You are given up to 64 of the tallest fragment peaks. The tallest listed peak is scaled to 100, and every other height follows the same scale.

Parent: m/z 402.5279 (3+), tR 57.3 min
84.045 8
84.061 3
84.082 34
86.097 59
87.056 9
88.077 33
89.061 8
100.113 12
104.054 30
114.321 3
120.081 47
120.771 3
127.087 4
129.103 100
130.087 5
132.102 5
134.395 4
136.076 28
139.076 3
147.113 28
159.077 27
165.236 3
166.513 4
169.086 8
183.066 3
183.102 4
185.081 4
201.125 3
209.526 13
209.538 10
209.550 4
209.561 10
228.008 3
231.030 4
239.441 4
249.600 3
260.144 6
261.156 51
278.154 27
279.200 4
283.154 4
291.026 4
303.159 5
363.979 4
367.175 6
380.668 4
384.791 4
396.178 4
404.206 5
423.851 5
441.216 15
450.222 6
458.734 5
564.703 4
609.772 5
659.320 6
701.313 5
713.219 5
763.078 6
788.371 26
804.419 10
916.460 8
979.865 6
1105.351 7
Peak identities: imm(E-H2O) (84.05) | imm(K-NH3) (84.08) | imm(M) (104.05) | imm(F) (120.08) | y1-H2O (129.10) | y1-NH3 (130.09) | imm(Y) (136.08) | y1 (147.11) | b2 (159.08) | y2-H2O (260.14) | y2 (278.15) | y3 (441.22) | y7-NH3++ (450.22) | y7++ (458.73) | y5 (659.32) | y6 (788.37) | y7 (916.46)
ID: SAMKEFAYMK
Conf.: 99%
Modified residues: none | Elemental formula: C54H84N12O15S2 | Calculated mass: 1204.5621 Da | Precursor error: -0.2 ppm | Intensity explained: 52% | Cleavages seen: 7 of 9 | Protein: Serine/threonine-protein kinase RIO2 (RIOK2, Q9BVS4) | Residues: 157-166 | Taxon: Homo sapiens

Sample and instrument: Biological source: Homo sapiens. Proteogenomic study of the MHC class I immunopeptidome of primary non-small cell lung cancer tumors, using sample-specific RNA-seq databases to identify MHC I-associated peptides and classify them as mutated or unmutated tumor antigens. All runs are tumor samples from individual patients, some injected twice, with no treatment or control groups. Sample details: material: lung tumor tissue; clinical group: non-small cell lung carcinoma; extract: MHC class I immunoprecipitation (W6/32), eluted peptides. Peptides analyzed as is, no protease digest. The instrument used was orbitrap.